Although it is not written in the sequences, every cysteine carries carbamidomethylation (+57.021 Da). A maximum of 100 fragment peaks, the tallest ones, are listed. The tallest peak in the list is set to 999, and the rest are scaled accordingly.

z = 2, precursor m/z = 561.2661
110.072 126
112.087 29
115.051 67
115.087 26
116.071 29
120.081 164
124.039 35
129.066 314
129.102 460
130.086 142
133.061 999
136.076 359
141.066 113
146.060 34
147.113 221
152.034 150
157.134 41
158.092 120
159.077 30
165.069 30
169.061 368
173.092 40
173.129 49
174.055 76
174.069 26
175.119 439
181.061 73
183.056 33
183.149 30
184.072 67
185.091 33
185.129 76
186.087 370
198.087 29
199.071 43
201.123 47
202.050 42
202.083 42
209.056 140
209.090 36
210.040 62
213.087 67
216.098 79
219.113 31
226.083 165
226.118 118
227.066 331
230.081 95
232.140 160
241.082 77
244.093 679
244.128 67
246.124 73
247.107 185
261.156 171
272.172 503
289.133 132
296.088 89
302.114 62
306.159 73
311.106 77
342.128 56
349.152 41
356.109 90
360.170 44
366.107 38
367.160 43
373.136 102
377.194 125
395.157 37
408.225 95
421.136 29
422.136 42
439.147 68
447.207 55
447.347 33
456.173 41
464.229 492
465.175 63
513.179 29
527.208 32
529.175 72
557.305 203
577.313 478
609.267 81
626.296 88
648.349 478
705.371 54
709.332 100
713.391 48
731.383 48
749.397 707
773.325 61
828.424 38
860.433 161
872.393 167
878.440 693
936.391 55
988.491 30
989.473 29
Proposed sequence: DQETALSAMR
Confidence: 0.99
Modifications: none | Formula: C44H76N14O18S | Monoisotopic mass: 1120.5183 Da | Intensity explained: 43% | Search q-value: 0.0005
Ion assignments:
ion	m/z
y1	175.119
y2	306.159
y3	377.194
y4	464.229
y5	577.313
y6	648.349
y7	749.397
y8	878.440
b2	244.093
b3	373.136
y1-NH3	158.092
y2-NH3	289.133
y3-NH3	360.170
y7-H2O	731.383
y8-H2O	860.433
y9-H2O	988.491
y9-NH3	989.473
b2-H2O	226.083
b2-NH3	227.066
b3-NH3	356.109
b4-H2O	456.173
b5-H2O	527.208
a2	216.098
int SA-H2O	141.066
int AL-CO	157.134
int SA	159.077
int TA	173.092
int LS-CO	173.129
int AL	185.129
int LS	201.123
immonium R-NH3	112.087

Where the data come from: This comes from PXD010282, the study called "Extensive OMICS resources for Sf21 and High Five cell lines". Species in the dataset: Spodoptera frugiperda and Trichoplusia ni. Recorded for this sample: strain: Sf21; material: cells; extract: tryptic peptides, high pH reversed-phase prefractionated; method: MaxQuant Andromeda peak list, HCD FTMS. The digesting enzyme was trypsin. Peaks come from MaxQuant's processed lists, in which most multiply charged fragments are given as 1+.